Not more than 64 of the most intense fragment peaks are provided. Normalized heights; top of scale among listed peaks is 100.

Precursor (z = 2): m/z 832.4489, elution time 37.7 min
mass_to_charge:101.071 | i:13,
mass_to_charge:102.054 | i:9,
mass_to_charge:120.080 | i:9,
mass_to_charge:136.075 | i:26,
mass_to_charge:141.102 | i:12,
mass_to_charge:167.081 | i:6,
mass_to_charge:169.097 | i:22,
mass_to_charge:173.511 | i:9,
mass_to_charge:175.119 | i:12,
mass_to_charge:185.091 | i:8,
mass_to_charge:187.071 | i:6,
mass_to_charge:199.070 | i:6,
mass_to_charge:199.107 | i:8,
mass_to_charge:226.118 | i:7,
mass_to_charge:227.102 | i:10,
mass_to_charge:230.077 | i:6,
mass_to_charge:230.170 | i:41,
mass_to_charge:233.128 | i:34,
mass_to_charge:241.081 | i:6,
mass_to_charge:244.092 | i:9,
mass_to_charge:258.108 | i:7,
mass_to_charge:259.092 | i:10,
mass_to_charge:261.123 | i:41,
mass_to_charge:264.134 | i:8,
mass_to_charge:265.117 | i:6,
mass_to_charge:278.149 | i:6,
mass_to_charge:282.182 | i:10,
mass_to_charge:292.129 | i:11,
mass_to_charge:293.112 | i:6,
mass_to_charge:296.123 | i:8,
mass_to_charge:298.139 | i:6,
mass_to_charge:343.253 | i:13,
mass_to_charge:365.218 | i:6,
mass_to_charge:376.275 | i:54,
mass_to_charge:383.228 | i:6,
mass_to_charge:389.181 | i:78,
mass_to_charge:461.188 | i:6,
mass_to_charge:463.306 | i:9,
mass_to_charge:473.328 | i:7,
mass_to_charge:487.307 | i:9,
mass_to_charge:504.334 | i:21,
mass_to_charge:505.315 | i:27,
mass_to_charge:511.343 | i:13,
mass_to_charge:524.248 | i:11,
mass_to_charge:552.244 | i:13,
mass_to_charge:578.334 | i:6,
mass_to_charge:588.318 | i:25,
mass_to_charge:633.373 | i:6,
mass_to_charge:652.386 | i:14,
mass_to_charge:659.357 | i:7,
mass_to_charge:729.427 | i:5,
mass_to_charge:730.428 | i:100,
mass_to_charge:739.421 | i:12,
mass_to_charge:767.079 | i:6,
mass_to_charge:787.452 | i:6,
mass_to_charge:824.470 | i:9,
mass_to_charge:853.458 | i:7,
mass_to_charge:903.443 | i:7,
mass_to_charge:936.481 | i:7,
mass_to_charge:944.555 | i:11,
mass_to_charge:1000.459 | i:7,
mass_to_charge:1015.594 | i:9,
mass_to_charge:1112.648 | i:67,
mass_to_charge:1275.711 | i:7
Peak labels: 101.07 -> imm Q, 102.05 -> imm E, 136.08 -> imm Y, 141.10 -> int. PA-28, 169.10 -> int. PA, 199.11 -> int. TP, 227.10 -> int. PE, 230.17 -> intact tag, 233.13 -> a2, 258.11 -> int. EQ, 261.12 -> b2, 264.13 -> int. YQ-28, 282.18 -> int. PAL, 292.13 -> int. YQ, 376.28 -> y1, 383.23 -> int. PALT, 389.18 -> b3, 487.31 -> y2-17, 504.33 -> y2, 524.25 -> a4, 552.24 -> b4, 633.37 -> y3, 730.43 -> y4, 944.56 -> y6, 1015.59 -> y7, 1112.65 -> y8, 1275.71 -> y9
Possible identities:
1. PYQYPALTPEQK[TMT6plex] | high, 99%
PTMs: a TMT 6/10/11-plex tag on K12
Formula: C75[13C]4H119N16[15N]O22
Theoretical neutral mass: 1662.8820 Da
Mass error: +0.7 ppm
Backbone bonds with an ion: 9 of 11
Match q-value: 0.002
From protein: Fructose-bisphosphate aldolase A (ALDOA, P04075)
Protein positions: 2-13
Observed mass: 1662.883 Da
Stretches of unproven order: P1-Y2, L7-T8

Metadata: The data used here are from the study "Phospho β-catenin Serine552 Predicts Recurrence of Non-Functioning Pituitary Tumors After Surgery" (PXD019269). The sample comes from Homo sapiens. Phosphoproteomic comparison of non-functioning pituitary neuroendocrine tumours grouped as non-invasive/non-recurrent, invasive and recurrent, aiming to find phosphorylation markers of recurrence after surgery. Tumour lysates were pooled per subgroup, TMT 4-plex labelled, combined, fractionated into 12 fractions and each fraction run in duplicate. Experimental condition: material: pituitary tumour tissue; clinical group: non-functioning pituitary tumour; extract: TiO2 phosphopeptide enrichment; tmt channels: non-invasive/non-recurrent (126), invasive (127, 129), recurrent (130); fraction: bRPLC fraction 12. Digestion protease: trypsin. Fragmentation: HCD; instrument: LTQ Orbitrap.